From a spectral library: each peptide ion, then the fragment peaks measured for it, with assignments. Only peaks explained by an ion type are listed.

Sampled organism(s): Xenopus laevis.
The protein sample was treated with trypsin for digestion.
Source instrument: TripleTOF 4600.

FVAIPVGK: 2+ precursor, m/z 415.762
219.150	34	a2
247.142	16	b2
318.180	9	b3
382.247	9	y4-H2O
400.259	53	y4
584.378	100	y6
683.439	7	y7
Match probability: 0.99

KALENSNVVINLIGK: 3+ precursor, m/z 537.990
204.131	7	y2
296.195	4	b3-NH3
317.216	11	y3
327.203	8	internal VIN
341.219	21	internal INL
378.750	4	y7++
442.263	10	b4
544.349	19	y5
556.307	5	b5
625.335	16	b6-H2O
643.348	9	b6
657.435	100	y6
740.363	17	b7-NH3
756.512	42	y7
757.388	57	b7
855.567	6	y8
856.461	52	b8
955.533	12	b9
Match probability: 0.99

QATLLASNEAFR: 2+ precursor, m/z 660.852
283.142	15	b3-H2O
284.130	7	b3-NH3
301.153	10	b3
305.159	3	y2-NH3
376.194	3	y3-NH3
393.229	7	y3
396.218	7	b4-H2O
397.209	16	b4-NH3
414.234	4	b4
509.316	3	b5-H2O
510.299	8	b5-NH3
522.273	3	y4
527.326	5	b5
619.297	3	y5-NH3
636.311	9	y5
723.349	45	y6
776.378	5	y7-H2O
794.385	100	y7
890.455	4	y8-NH3
907.474	79	y8
1020.552	35	y9
1104.564	3	y10-NH3
1121.605	45	y10
1192.639	6	y11
Match probability: 0.99

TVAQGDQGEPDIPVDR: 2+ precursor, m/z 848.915
201.126	16	b2
312.160	7	internal PVD
486.271	100	y4
599.357	82	y5
740.330	8	b8-NH3
811.441	94	y7
886.398	15	b9
997.517	35	y9
1108.540	17	y10-NH3
1125.568	12	y10
1240.595	8	y11
1297.606	40	y12
1425.652	8	y13
1496.719	24	y14
Match probability: 0.99

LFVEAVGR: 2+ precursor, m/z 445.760
261.157	22	b2
331.210	10	y3
402.253	26	y4
531.295	60	y5
630.359	100	y6
777.436	31	y7
Match probability: 0.99